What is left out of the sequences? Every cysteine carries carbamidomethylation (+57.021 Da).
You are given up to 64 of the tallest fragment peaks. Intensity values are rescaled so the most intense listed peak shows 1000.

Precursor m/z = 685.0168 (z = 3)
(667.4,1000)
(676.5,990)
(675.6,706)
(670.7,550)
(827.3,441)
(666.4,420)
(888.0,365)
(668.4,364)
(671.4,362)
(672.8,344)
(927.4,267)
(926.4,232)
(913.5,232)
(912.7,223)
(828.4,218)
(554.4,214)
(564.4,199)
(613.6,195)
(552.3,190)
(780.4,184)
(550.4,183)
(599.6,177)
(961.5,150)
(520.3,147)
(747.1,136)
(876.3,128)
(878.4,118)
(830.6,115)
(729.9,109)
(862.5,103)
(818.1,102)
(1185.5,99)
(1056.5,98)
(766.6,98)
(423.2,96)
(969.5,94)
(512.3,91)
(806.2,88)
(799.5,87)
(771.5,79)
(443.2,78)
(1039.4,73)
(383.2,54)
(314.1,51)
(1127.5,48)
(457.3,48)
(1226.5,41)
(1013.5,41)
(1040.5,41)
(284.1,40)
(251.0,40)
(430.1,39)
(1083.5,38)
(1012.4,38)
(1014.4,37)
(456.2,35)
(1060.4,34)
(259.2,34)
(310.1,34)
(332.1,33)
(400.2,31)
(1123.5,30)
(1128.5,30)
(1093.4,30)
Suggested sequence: MFNQDIEK(+8)LVEGEEVVR(+10)
Match probability: 99%
Elemental formula: C76[13C]12H143N17[15N]6O30S
Monoisotopic mass: 2052.0317 Da
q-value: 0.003
Protein match: Interferon-induced GTP-binding protein Mx2 (MX2, P20592)
Species: Homo sapiens
Stretches of unproven order: Q4-E7, E11-E13, V16-R17
Fragment ions:
y7 827.3
y15++ 888.0
y8 926.4
y7 13C 828.4
y14+++ 554.4
b9++ 564.4
y16++ 961.5
y9++ 520.3
b7 878.4
y4 512.3
b13++ 771.5
y9 1039.4
y3 383.2
b9 1127.5
b10 1226.5
y9 13C 1040.5
y2 284.1
a2 251.0
b9 13C 1128.5

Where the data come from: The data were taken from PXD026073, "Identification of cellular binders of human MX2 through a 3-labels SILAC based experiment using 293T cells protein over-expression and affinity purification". Species sampled: Homo sapiens. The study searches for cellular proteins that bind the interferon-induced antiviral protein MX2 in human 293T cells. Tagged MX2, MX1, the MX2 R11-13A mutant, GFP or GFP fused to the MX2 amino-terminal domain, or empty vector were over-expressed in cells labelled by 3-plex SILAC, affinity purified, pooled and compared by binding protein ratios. Conditions of this sample: strain: 293T; material: cell lysate; extract: streptavidin affinity purification. Protease for the digest: trypsin. Which instrument? LTQ Orbitrap Velos. Fragment m/z values are accurate only to about 0.5.